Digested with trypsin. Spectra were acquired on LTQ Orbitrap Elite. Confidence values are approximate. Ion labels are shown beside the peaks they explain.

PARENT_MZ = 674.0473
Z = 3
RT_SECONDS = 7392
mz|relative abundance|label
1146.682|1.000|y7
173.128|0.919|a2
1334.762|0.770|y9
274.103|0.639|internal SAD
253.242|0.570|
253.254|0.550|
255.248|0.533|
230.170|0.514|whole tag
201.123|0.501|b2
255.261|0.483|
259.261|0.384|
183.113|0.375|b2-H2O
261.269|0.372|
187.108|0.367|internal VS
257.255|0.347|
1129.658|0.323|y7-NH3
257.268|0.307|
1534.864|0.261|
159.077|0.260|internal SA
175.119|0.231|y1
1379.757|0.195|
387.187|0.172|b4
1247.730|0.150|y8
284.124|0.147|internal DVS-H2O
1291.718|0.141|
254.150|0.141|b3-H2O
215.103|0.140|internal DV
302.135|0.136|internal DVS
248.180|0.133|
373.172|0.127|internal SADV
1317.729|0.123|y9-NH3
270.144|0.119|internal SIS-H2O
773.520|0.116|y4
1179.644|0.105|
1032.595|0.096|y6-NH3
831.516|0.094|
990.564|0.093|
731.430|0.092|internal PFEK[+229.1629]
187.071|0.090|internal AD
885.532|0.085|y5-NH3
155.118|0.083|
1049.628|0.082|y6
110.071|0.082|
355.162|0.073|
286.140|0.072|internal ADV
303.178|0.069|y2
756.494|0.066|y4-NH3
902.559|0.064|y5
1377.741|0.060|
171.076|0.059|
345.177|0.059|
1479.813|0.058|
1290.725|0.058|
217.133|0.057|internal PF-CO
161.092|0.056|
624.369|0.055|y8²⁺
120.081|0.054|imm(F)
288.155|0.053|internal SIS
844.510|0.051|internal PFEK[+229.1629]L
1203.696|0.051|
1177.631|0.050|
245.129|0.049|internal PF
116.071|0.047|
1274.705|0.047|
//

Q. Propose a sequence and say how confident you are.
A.
1. LSADVSISTPFEK[+229.1629]LQR (high, 99%)

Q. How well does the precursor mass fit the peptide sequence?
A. Compared with the calculated m/z (674.0474), the error amounts to -0.1 ppm.

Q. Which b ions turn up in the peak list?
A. b2 and b4.

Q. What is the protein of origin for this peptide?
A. VWFD domain-containing protein (MGAL_10B042482, A0A8B6HNU7), residues 251 to 266.

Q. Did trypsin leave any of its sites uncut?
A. Yes; the enzyme missed 1, after K13.